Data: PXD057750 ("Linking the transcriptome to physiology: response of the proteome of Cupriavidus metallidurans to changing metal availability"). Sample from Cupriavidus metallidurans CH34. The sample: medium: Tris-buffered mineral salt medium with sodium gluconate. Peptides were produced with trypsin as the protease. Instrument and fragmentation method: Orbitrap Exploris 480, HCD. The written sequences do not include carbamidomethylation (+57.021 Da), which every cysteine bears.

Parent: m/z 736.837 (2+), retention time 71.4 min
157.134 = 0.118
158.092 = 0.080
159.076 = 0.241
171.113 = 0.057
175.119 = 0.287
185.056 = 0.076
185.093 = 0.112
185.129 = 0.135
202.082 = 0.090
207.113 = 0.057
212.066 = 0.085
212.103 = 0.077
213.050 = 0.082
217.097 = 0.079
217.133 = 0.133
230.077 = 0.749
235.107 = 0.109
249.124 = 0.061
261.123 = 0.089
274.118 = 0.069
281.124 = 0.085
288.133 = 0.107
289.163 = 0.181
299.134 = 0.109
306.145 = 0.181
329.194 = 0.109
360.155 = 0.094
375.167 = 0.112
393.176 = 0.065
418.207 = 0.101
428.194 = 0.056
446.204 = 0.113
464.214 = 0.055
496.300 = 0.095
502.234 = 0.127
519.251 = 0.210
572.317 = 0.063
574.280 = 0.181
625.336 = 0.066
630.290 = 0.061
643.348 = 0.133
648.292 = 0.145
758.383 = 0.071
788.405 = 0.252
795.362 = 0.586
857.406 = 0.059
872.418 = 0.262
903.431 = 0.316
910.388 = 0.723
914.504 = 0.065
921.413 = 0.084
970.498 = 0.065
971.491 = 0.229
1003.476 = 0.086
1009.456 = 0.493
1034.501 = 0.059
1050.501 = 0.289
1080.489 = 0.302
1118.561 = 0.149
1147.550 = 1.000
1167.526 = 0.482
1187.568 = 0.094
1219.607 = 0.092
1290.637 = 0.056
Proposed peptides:
- TGFSAVDFETENR (0.99)
Modifications: none; Chemical formula: C63H93N17O24; Calculated monoisotopic mass: 1471.6579 Da; Cleavages seen: 11 of 12; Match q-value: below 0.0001; Residues the ladder does not order: T1-G2
Ions assigned:
y1-NH3: 158.092
b2: 159.076
internal-AV: 171.113
y1: 175.119
internal-FS-CO: 207.113
internal-FS-H2O: 217.097
internal-FS: 235.107
b3-H2O: 288.133
y2: 289.163
b3: 306.145
b4-H2O: 375.167
b4: 393.176
y3: 418.207
b5-H2O: 446.204
b5: 464.214
y4: 519.251
y5: 648.292
y6: 795.362
y7: 910.388
y8: 1009.456
y9: 1080.489
y10: 1167.526